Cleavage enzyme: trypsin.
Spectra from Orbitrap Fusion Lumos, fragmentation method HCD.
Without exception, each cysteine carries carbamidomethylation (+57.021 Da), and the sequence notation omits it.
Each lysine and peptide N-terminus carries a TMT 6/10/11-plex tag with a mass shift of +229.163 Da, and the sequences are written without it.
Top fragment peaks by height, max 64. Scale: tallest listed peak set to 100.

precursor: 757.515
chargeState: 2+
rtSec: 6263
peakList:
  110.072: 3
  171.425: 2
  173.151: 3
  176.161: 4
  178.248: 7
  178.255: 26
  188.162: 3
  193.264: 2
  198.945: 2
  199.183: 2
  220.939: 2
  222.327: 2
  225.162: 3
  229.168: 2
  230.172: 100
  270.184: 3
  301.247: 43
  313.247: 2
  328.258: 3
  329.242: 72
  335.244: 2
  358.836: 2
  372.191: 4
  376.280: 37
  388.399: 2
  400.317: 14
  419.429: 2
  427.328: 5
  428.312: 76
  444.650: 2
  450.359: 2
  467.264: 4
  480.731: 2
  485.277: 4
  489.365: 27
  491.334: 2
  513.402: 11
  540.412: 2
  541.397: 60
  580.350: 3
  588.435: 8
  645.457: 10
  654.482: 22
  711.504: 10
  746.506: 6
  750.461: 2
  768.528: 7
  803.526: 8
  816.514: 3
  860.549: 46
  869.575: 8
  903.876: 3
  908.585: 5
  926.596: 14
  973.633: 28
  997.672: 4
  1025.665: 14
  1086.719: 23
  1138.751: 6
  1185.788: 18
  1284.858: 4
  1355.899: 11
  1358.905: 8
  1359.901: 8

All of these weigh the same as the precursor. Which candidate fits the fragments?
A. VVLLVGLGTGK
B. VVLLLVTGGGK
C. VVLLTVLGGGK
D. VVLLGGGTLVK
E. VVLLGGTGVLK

E, that is, VVLLGGTGVLK.

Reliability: secure, 99%
Peak annotations: 230.172 = intact tag, 428.312 = b(2), 329.242 = b(1), 541.397 = b(3), 860.549 = y(7), 301.247 = a(1), 376.280 = y(1), 973.633 = y(8), 489.365 = y(2), 1086.719 = y(9), 654.482 = b(4), 1185.788 = y(10), 400.317 = a(2), 926.596 = b(8), 1025.665 = b(9), 513.402 = a(3), 711.504 = b(5), 645.457 = y(4), 869.575 = b(7), 803.526 = y(6), 588.435 = y(3), 768.528 = b(6), 1138.751 = b(10), 746.506 = y(5), 908.585 = b(8)-H2O, 997.672 = a(9), 270.184 = GVL internal